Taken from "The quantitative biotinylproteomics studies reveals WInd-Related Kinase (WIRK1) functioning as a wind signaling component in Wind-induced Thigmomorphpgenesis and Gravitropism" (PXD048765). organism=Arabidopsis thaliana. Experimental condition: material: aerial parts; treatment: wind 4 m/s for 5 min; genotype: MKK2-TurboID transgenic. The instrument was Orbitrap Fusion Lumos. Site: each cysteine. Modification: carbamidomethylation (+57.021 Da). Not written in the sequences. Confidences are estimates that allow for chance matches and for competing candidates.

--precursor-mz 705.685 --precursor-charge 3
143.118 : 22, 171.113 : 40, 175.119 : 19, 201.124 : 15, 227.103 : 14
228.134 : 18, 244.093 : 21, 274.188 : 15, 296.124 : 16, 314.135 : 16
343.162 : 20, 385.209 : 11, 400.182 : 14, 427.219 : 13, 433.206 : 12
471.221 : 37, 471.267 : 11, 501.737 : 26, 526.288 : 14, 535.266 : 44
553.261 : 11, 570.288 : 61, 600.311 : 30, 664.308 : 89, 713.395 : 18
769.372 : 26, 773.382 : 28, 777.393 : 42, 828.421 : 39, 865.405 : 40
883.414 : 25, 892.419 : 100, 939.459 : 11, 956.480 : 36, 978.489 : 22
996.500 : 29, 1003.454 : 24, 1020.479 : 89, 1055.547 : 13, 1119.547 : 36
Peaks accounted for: {"y1 +R": 175.119, "y2 +V": 274.188, "y4 +NM[Oxidation]": 535.266, "y5 +E": 664.308, "y6 +I": 777.393, "y7 +D": 892.419, "y8 +Q": 1020.479, "y9 +V": 1119.547, "y13^2+": 773.382, "b2 +VA": 171.113, "b4 +VD": 385.209, "b6 +GQ": 570.288, "b9 +PES": 883.414, "b10 +I": 996.500, "y4-CH4SO": 471.267, "y5-CH4SO": 600.311, "y6-CH4SO": 713.395, "y7-CH4SO": 828.421, "y8-CH4SO": 956.480, "y8-NH3": 1003.454, "y8-H2O^2+": 501.737, "y9-CH4SO": 1055.547, "b6-NH3": 553.261, "b9-H2O": 865.405, "b10-H2O": 978.489, "a2": 143.118, "internal SI": 201.124, "internal PE": 227.103, "internal VQ": 228.134, "internal QD": 244.093, "internal PES-H2O": 296.124, "internal PES": 314.135, "internal VQD": 343.162, "internal VDGQ": 400.182, "internal PESI": 427.219, "internal PESIV": 526.288}
Best match: VAVDGQPESIVQDIENM[Oxidation]VR - high
Modifications: oxidation on M17
Formula: C88H147N25O33S
Calculated mass: 2114.0314 Da
Share of listed intensity explained: 93%
Order not shown by the fragments: V1-A2, V3-D4, G5-Q6, P7-S9, N16-M17